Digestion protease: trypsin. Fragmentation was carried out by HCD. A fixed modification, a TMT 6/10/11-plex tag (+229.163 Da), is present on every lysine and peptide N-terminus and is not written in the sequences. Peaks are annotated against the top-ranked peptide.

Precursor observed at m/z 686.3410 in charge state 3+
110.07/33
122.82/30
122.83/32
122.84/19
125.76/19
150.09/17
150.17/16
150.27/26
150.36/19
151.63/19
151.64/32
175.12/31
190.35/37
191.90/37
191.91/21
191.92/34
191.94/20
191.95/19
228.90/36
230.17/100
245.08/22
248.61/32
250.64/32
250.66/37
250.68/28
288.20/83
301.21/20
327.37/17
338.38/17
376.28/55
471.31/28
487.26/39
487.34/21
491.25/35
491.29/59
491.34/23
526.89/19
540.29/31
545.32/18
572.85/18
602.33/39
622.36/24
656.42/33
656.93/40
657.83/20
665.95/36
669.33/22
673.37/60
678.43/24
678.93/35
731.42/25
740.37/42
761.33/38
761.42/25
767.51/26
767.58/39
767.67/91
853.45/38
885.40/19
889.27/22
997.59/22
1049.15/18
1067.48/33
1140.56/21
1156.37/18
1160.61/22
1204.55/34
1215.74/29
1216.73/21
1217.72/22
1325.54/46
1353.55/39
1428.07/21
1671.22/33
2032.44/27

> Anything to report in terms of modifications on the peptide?
Nope.

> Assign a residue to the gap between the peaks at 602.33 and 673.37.
That is a gap of 71.04, so it matches alanine (A) (residue mass 71.04).

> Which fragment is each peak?
110.07 imm(H) | 175.12 y1 | 230.17 whole tag | 288.20 y2 | 540.29 y4 | 545.32 b3 | 602.33 b4 | 669.33 y5 | 673.37 b5 | 740.37 y6 | 853.45 y7 | 885.40 b15(2+) | 1140.56 y10 | 1204.55 b10

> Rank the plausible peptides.
SVEGAEDSAELAEHDLR
Match confidence: 99%
Competing matches: none

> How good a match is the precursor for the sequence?
The mass error is +4.9 ppm, as the calculated m/z is 686.3377.